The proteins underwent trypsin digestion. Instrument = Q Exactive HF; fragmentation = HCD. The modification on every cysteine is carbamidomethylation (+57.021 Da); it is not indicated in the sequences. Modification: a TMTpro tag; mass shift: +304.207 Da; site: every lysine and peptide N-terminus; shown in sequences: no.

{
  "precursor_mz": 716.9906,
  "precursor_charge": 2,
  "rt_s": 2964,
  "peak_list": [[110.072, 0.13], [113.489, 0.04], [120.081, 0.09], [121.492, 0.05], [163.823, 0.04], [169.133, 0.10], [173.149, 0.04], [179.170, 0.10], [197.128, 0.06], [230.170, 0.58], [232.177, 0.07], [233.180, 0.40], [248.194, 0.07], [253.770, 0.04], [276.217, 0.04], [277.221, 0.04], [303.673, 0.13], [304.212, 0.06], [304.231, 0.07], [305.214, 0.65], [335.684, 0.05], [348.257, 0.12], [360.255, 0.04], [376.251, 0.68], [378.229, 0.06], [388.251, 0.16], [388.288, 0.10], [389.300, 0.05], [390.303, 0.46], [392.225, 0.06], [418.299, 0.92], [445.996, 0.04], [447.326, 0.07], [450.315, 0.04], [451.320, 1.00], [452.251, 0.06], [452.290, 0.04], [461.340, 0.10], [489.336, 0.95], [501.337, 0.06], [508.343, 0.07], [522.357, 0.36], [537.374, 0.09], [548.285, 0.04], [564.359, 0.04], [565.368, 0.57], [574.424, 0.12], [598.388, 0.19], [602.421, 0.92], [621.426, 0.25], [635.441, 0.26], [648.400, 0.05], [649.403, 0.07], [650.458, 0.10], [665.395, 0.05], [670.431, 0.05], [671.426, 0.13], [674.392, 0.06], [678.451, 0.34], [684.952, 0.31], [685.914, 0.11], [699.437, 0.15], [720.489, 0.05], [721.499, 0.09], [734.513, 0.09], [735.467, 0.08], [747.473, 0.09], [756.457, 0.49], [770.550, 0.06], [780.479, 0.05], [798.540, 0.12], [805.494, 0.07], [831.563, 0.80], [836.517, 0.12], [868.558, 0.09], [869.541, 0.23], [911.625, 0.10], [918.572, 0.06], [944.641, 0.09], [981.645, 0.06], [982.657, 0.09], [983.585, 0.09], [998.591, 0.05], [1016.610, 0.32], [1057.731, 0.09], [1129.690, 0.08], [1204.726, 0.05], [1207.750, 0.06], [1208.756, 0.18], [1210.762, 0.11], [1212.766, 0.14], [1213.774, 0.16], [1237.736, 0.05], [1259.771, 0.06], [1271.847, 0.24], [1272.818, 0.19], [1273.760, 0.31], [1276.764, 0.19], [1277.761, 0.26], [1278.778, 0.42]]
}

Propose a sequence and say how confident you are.
ALLPVLAK (99%)

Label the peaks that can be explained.
y1 +K at 451.320; y2 +A at 522.357; y3 +L at 635.441; y4 +V at 734.513; y5 +P at 831.563; y6 +L at 944.641; y7 +L at 1057.731; b1 +A at 376.251; b2 +L at 489.336; b3 +L at 602.421; b5 +PV at 798.540; b6 +L at 911.625; b7 +A at 982.657; a1 at 348.257; a2 at 461.340; a3 at 574.424; a5 at 770.550; whole tag at 305.214

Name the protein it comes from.
Pentatricopeptide repeat-containing protein 1, mitochondrial (PTCD1, O75127), residues 541 to 548.

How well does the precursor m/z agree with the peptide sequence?
Since the calculated m/z is 716.9910, the error works out to -0.5 ppm.

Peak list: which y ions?
y1, y2, y3, y4, y5, y6 and y7.

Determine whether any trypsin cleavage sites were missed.
No missed cleavages.